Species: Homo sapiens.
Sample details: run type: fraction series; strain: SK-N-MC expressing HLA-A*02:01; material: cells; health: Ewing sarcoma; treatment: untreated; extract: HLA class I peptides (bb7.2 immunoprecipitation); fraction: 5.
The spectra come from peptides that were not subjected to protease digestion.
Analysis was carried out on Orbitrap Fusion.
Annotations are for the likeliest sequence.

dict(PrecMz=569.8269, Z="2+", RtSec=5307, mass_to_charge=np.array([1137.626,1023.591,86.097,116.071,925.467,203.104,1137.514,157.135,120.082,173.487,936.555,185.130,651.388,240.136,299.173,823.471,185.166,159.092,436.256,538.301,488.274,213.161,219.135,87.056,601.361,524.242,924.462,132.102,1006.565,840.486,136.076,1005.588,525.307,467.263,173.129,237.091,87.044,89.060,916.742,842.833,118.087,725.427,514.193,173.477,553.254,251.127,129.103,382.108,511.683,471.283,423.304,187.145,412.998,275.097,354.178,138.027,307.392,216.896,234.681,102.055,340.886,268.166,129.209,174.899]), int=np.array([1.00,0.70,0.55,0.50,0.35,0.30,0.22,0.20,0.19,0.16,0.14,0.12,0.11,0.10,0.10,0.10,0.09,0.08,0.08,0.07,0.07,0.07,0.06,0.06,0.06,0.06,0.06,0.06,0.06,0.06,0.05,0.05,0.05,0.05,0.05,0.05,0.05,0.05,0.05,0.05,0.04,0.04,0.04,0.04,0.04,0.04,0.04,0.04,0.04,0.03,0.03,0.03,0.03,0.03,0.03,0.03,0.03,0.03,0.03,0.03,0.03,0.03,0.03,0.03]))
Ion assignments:
116.071 → y1 +P
203.104 → y2 +S
488.274 → y5 +TAL
601.361 → y6 +L
840.486 → y9 +PAA
185.130 → b2 +AL
299.173 → b3 +N
467.263 → b5 +PA
538.301 → b6 +A
651.388 → b7 +L
823.471 → b9 +TA
936.555 → b10 +L
1023.591 → b11 +S
725.427 → y8-H2O
1006.565 → b11-NH3
157.135 → a2
240.136 → int PAA
354.178 → int NPAA
525.307 → int PAALTA
86.097 → Imm-L/I
87.056 → Imm-N
Proposed sequence: ALNPAALTALSP (confident, 99%)
Modified residues: none | Formula: C51H87N13O16 | Calculated mass: 1137.6394 Da | Mass error: -0.1 ppm | Explained intensity: 49% | Cleavages seen: 8 of 11 | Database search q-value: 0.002 | Protein: Probable RNA-binding protein 23 (RBM23, Q86U06) | Residues: 408-419 | Observed mass: 1137.639 Da